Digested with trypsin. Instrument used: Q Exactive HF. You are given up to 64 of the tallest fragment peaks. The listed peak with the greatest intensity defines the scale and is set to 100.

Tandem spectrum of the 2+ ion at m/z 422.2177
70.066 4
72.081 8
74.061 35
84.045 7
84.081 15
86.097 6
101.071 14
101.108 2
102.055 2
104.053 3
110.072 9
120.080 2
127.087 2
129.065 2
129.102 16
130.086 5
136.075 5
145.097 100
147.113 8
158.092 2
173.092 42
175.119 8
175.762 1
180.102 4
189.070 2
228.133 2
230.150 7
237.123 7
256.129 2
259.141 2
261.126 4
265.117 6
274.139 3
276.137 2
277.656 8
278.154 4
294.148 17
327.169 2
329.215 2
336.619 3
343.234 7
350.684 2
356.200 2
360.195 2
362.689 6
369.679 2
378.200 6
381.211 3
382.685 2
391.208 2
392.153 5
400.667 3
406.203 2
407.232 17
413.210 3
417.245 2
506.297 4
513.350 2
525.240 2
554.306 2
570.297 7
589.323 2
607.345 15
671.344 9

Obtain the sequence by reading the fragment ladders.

The precursor has m/z 422.2177 and charge 2+, which gives a neutral mass of 842.421 Da.

Beginning at water plus a proton (19.018), read the y ions from the C-terminus:
y1 147.113: +128.095 = K
y2 294.148: +147.035 = M(+15.99)
y3 407.232: +113.084 = L/I
y4 570.297: +163.065 = Y
y5 671.344: +101.047 = T
Subtracting the last y ion from MH+: 172.08 = a gap, perhaps A + T

b series | from N-terminus | start H+ (1.007):
b2 173.092: +172.085 = a gap, perhaps A + T
b3 274.139: +101.047 = T

The steps fix <172.085>TYLM(+15.99)K, where a mass stands for residues that they leave open. Read L as L or I.

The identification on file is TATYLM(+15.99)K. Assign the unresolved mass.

TA accounts for the 172.085 gap (calc. 172.085).
Its calculated mass is 842.421 Da, and the precursor gives 842.421.

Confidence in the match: very strong
Ion assignments: 74.061 a1, 84.081 immonium K-17, 86.097 immonium L/I, 101.108 immonium K, 104.053 immonium M, 129.102 y1-18, 130.086 y1-17, 136.075 immonium Y, 145.097 a2, 147.113 y1, 173.092 b2, 230.150 y2-64, 237.123 internal-TY-28, 256.129 b3-18, 261.126 internal-LM(+15.99), 265.117 internal-TY, 274.139 b3, 276.137 y2-18, 294.148 y2, 327.169 y5-18^2, 343.234 y3-64, 362.689 y6-18^2, 378.200 internal-TYL, 407.232 y3, 413.210 p-18^2, 506.297 y4-64, 525.240 internal-TYLM(+15.99), 570.297 y4, 607.345 y5-64, 671.344 y5